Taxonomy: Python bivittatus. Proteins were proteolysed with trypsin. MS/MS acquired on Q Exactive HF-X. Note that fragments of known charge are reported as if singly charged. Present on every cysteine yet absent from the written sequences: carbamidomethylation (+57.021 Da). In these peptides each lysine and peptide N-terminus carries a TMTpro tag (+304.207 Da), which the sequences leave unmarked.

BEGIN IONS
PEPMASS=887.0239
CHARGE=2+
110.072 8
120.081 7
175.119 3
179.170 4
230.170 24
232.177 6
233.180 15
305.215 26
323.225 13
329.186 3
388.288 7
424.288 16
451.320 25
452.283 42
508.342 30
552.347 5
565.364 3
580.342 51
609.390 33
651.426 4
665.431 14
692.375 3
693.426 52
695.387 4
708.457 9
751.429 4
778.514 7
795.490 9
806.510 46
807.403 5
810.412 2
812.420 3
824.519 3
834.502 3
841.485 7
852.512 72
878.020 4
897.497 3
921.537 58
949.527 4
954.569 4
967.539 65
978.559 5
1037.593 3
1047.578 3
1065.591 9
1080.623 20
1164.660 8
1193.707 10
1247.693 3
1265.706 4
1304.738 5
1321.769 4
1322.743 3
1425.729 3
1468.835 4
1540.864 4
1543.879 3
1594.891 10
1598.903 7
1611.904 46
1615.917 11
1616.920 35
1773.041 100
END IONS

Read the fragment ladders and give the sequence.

Converting the precursor at m/z 887.0239 (2+) to neutral mass gives 1772.033 Da.

From a start of water plus a proton (19.018), the y ions read from the C-terminal end:
y1 451.320: +432.302 = K(+304.21)
y2 508.342: +57.022 = G
y3 609.390: +101.048 = T
y4 708.457: +99.067 = V
y5 795.490: +87.033 = S
y6 852.512: +57.022 = G
y7 967.539: +115.027 = possibly D
y8 1080.623: +113.084 = L/I
y9 1193.707: +113.084 = L/I
y10 1321.769: +128.062 = Q
Going from the last y ion to the whole peptide (MH+): 451.27 = F with the terminal +304.21

b series, N-terminal end first, starting from the mass of a proton (1.007):
b1 452.283: +451.276 = F with the terminal +304.21
b2 580.342: +128.059 = Q
b3 693.426: +113.084 = L/I
b4 806.510: +113.084 = L/I
b5 921.537: +115.027 = possibly D
b6 978.559: +57.022 = G
b7 1065.591: +87.032 = S
b8 1164.660: +99.069 = V
b9 1265.706: +101.046 = T
Delta mass, final b ion to full peptide (MH+ minus water): 489.32 = a gap, perhaps G + K(+304.21)

Putting the steps together: FQLL{115.027}GSVTGK. This is not a full sequence. L is written for L/I.

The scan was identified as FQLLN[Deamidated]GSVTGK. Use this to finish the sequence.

Gap 115.027 -> N[Deamidated] (115.027)
Whole peptide: calculated 1772.033 Da, measured 1772.033.

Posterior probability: 99%
Peak labels:
  1773.041 precursor
  852.512 y6
  967.539 y7
  921.537 b5
  693.426 b3
  580.342 b2
  806.510 b4
  452.283 b1
  609.390 y3
  508.342 y2
  305.215 whole tag
  451.320 y1
  1080.623 y8
  424.288 a1
  665.431 a3
  1193.707 y9
  795.490 y5
  1065.591 b7
  708.457 y4
  1164.660 b8
  778.514 a4
  120.081 F immonium
  552.347 a2
  978.559 b6
  1265.706 b9
  949.527 y7-H2O
  878.020 precursor-H2O²⁺
  1321.769 y10
  1247.693 b9-H2O
  1037.593 a7
  834.502 y6-H2O
  1047.578 b7-H2O